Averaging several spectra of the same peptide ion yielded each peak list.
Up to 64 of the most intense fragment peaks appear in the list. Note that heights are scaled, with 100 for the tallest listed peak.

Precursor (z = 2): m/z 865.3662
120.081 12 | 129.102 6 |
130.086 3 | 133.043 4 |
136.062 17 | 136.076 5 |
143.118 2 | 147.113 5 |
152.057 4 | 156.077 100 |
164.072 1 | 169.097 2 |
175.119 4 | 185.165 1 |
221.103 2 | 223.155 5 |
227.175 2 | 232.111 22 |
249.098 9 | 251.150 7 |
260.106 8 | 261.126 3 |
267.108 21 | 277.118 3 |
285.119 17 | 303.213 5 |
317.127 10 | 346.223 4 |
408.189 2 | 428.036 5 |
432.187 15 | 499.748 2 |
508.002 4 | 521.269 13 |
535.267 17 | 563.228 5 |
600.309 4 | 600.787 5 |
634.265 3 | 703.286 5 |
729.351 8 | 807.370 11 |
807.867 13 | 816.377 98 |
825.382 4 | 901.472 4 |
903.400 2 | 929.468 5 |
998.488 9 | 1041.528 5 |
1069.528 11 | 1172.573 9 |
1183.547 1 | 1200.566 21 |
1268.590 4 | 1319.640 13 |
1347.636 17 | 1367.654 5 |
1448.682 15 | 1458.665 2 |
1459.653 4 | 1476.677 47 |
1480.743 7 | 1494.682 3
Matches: {"RISNEESIS[+79.9663]AMFEH": "confident"}
Modified residues: phosphorylation on S9
Chemical formula: C69H109N20O28PS
Calculated monoisotopic mass: 1728.7179 Da
Explained intensity: 63%
Source protein: Ribose-phosphate pyrophosphokinase (prs, P0A717)
Protein's organism: Escherichia coli
Annotated peaks:
120.08 → imm(F)
156.08 → y1
267.11 → y2-H2O
277.12 → int. FE
285.12 → y2
432.19 → y3
499.75 → b9-H3PO4++
535.27 → b10-H3PO4++
563.23 → y4
600.31 → b5
600.79 → b11-H3PO4++
634.27 → y5
703.29 → y6-H3PO4
729.35 → b6
816.38 → b7
901.47 → a8
903.40 → y8-H3PO4
929.47 → b8
998.49 → b9-H3PO4
1069.53 → b10-H3PO4
1200.57 → b11-H3PO4
1347.64 → b12-H3PO4
1476.68 → b13-H3PO4

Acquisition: The sample is from Escherichia coli. Dissociation method: HCD.